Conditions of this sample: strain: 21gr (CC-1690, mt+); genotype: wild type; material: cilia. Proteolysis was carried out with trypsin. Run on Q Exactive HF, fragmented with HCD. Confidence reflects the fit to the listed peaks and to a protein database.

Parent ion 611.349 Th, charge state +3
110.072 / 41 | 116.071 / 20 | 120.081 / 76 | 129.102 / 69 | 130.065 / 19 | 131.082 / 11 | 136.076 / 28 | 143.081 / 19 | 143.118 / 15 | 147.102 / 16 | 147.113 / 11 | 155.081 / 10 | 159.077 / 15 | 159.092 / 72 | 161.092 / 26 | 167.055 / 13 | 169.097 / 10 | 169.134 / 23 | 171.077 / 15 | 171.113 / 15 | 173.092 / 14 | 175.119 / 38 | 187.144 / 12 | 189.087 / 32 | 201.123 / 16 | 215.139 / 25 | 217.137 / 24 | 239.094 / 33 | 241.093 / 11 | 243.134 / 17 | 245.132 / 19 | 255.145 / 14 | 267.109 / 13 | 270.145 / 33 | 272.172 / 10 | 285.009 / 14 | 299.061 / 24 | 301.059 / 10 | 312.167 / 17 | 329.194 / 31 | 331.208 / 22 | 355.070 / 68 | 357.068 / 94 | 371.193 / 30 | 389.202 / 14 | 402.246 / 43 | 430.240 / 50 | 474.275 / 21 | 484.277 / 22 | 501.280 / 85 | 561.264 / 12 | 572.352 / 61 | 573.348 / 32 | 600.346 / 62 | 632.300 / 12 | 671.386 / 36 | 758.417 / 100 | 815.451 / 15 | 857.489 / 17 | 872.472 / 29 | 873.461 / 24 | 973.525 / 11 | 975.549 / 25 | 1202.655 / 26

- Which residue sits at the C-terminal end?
  The residue is arginine (R).

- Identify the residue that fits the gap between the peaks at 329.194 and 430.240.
  Difference 101.046, in line with threonine (T) (residue mass 101.048).

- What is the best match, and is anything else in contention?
  STVTIKPTFVSAVATGPR - near certain

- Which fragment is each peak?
  120.081 immonium F, 131.082 int. SA-CO, 143.118 int. AV-CO, 155.081 int. GP, 159.077 int. SA, 161.092 a2, 171.077 b2-H2O, 171.113 int. AV, 173.092 int. AT, 175.119 y1, 187.144 int. TI-CO, 189.087 b2, 201.123 int. TV, 215.139 int. TI, 255.145 y2-NH3, 270.145 b3-H2O, 272.172 y2, 312.167 y3-NH3, 329.194 y3, 371.193 b4-H2O, 389.202 b4, 430.240 y4, 474.275 int. KPTF, 484.277 b5-H2O, 501.280 y5, 600.346 y6, 671.386 y7, 758.417 y8, 857.489 y9, 975.549 b9, 1202.655 y12

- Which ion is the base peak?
  m/z 758.417 represents y8, namely the last 8 residues (SAVATGPR), charge 1+.